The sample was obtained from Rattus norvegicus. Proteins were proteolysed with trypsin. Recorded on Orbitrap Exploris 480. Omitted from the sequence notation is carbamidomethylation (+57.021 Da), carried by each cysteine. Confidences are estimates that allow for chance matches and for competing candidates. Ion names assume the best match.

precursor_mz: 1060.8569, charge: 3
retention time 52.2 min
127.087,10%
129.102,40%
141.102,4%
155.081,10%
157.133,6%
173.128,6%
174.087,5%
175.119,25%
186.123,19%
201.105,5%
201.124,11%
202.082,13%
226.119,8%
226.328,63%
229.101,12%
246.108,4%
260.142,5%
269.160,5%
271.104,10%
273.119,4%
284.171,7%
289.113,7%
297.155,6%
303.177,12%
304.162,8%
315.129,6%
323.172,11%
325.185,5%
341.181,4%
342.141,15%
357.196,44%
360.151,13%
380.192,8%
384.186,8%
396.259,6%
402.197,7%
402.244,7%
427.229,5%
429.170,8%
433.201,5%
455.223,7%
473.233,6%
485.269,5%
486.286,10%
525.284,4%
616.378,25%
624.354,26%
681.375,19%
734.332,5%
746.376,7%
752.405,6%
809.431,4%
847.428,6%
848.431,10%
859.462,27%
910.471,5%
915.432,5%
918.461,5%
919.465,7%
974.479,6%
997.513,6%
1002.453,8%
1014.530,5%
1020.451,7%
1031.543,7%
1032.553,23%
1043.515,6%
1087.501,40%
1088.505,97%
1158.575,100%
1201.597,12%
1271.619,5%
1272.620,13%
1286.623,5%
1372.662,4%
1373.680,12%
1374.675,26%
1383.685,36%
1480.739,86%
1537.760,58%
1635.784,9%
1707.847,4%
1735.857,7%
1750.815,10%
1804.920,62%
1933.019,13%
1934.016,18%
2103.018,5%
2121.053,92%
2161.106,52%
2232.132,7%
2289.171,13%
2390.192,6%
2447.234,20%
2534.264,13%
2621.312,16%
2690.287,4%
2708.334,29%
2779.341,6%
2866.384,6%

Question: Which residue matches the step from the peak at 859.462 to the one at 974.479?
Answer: The gap comes to 115.017. The residue that fits is aspartate (D), residue mass 115.027.

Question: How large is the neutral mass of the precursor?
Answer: From (m/z − 1.00728) × 3 we get 3179.549 Da.

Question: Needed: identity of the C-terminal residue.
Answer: The residue is arginine (R).

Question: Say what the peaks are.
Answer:
175.119 → y(1) +R
303.177 → y(2) +Q
402.244 → y(3) +V
616.378 → y(5) +TL
859.462 → y(7) +QD
974.479 → y(8) +D
1158.575 → y(10) +PS
1286.623 → y(11) +Q
1383.685 → y(12) +P
1480.739 → y(13) +P
1537.760 → y(14) +G
1707.847 → y(16) +AV
1804.920 → y(17) +P
1933.019 → y(18) +K
2161.106 → y(20) +PM
2232.132 → y(21) +A
2289.171 → y(22) +G
2390.192 → y(23) +T
2447.234 → y(24) +G
2534.264 → y(25) +S
2621.312 → y(26) +S
2708.334 → y(27) +S
2866.384 → y(29) +SA
201.124 → b(2) +IS
402.197 → b(4) +NS
473.233 → b(5) +A
734.332 → b(8) +SSS
1020.451 → b(12)
2779.341 → b(29)
357.196 → y(6)-H2O 2+
1043.515 → y(9)-H2O
297.155 → b(3)-H2O
384.186 → b(4)-H2O
455.223 → b(5)-H2O
1002.453 → b(12)-H2O
2103.018 → b(23)-NH3
173.128 → a(2)
127.087 → internal GP-CO
155.081 → internal GP
174.087 → internal SN-CO
201.105 → internal PM-CO
202.082 → internal SN
226.119 → internal PQ
229.101 → internal PM
246.108 → internal SAS
260.142 → internal MK
271.104 → internal SNS-H2O
273.119 → internal NSA
289.113 → internal SNS
323.172 → internal PPQ
325.185 → internal PAVG
360.151 → internal SNSA
380.192 → internal GPPQ
396.259 → internal KPAV
525.284 → internal PMKPA
624.354 → internal PMKPAV
1934.016 → y(18) isotope

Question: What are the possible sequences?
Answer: ISNSASSSGTGAPMKPAVGPPQPSDQDTLVQR - 99%

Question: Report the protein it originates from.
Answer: PDZ and LIM domain protein 5 (Pdlim5, Q62920), residues 371 to 402.

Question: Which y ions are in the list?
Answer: y1, y2, y3, y5, y7, y8, y10, y11, y12, y13, y14, y16, y17, y18, y20, y21, y22, y23, y24, y25, y26, y27 and y29.

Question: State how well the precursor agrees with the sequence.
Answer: The error is -0.9 ppm relative to the theoretical m/z of 1060.8578.

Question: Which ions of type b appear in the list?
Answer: b2, b4, b5, b8, b12 and b29.